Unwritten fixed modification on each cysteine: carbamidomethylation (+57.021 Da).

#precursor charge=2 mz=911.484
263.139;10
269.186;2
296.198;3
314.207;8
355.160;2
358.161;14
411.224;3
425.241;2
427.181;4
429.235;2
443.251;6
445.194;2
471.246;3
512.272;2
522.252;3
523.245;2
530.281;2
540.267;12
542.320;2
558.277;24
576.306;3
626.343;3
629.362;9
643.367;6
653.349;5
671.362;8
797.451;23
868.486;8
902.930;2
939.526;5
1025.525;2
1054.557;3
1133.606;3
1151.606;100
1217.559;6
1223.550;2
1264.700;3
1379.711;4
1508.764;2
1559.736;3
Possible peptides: {"SLLEDIPDAAPAPAATAAK": "99%"}
Monoisotopic mass: 1820.9520 Da | Share of listed intensity explained: 84% | Bonds covered: 9 of 18 | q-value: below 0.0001 | Protein match: TPR domain protein (MXAN_1948, Q1DAY7) | Organism: Myxococcus xanthus | Order not fixed by the main ion series: S1-L3, P11-A12, P13-K19
Assigned peaks: 296.198 b(3)-H2O+; 314.207 b(3)+; 355.160 PDAA internal; 358.161 LED internal; 425.241 b(4)-H2O+; 443.251 b(4)+; 471.246 LLED internal; 530.281 a(5)+; 540.267 b(5)-H2O+; 558.277 b(5)+; 576.306 y(13)++; 629.362 y(7)+; 643.367 a(6)+; 653.349 b(6)-H2O+; 671.362 b(6)+; 797.451 y(9)+; 868.486 y(10)+; 939.526 y(11)+; 1054.557 y(12)+; 1133.606 y(13)-H2O+; 1151.606 y(13)+; 1264.700 y(14)+; 1379.711 y(15)+; 1508.764 y(16)+

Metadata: Sample source (organism): Myxococcus xanthus DK 1622. The sample: strain: DK1622 background; material: cells. The peptides result from digestion with trypsin. Run on Orbitrap Exploris 480, fragmented with HCD.